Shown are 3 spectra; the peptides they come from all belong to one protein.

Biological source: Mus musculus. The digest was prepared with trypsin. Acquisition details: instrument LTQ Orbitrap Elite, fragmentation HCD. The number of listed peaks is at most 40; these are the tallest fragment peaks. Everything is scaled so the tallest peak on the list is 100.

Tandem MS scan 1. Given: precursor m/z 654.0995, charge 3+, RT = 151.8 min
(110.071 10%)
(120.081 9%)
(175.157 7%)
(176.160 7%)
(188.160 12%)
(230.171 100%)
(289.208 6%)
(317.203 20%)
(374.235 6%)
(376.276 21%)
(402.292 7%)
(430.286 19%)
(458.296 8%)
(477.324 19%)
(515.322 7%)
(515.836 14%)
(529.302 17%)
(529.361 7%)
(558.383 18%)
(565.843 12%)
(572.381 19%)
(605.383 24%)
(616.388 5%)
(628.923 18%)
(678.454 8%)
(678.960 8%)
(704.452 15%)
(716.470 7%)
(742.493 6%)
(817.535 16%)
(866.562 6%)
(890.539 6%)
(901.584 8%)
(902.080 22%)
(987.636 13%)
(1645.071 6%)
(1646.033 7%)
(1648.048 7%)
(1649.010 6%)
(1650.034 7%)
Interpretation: (tmt)-SLVSK(tmt)GILVQTK(tmt) [almost certain, 99%]
Peak annotations: cleaved tag 230.171 | a1 289.208 | b1 317.203 | y1 376.276 | a2 402.292 | b2 430.286 | y2 477.324 | b6^2+ 515.836 | b3 529.361 | b7^2+ 572.381 | y3 605.383 | b4 616.388 | b8^2+ 628.923 | b9^2+ 678.454 | b9^2+ M+1 678.960 | y4 704.452 | y9^2+ 716.470 | b10^2+ 742.493 | y5 817.535 | y7 987.636

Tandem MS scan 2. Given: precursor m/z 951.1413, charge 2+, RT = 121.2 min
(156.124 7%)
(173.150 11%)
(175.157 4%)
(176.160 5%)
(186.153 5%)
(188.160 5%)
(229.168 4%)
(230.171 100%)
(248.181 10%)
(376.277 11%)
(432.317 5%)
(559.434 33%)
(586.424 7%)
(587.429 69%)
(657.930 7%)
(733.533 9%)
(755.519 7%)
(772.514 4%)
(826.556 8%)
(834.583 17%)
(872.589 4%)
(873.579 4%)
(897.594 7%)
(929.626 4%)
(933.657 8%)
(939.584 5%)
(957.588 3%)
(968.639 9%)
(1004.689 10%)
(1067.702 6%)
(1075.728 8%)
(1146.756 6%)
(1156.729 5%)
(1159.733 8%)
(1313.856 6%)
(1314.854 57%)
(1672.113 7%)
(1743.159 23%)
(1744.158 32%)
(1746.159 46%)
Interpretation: (tmt)-K(tmt)PAAAAVTK(tmt)K(tmt) [almost certain, 99%]
Peak annotations: cleaved tag 230.171 | y1 376.277 | a1 559.434 | b1 587.429 | y9^2+ 657.930 | y2 733.533 | b3 755.519 | b4 826.556 | y3 834.583 | b5 897.594 | y4 933.657 | b6 968.639 | y5 1004.689 | b7 1067.702 | y6 1075.728 | y7 1146.756 | y9 1314.854

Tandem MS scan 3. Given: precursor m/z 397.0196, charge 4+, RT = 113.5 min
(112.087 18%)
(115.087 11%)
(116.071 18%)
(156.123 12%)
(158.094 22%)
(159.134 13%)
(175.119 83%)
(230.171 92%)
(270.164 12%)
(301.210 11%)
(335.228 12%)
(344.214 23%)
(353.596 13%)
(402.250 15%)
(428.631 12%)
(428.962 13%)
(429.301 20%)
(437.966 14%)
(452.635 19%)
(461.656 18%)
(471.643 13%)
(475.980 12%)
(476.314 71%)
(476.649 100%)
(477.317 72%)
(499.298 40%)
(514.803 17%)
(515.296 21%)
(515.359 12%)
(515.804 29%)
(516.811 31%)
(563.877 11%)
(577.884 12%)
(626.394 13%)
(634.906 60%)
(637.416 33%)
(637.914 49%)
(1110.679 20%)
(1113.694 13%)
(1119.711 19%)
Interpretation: (tmt)-AAK(tmt)K(tmt)PAGVR [almost certain, 99%]
Peak annotations: immonium R-NH3 112.087 | y1-NH3 158.094 | y1 175.119 | cleaved tag 230.171 | b1 301.210 | y4 402.250 | y8^3+ 428.962 | y8^3+ M+1 429.301 | b7^3+ 437.966 | y5 499.298

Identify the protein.
Histone H1.2 (H1-2, P15864).

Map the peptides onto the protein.
AAKKPAGVR (24-32), SLVSKGILVQTK (86-97), KPAAAAVTKK (160-169).

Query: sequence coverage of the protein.
31 of 212 residues; coverage 15%.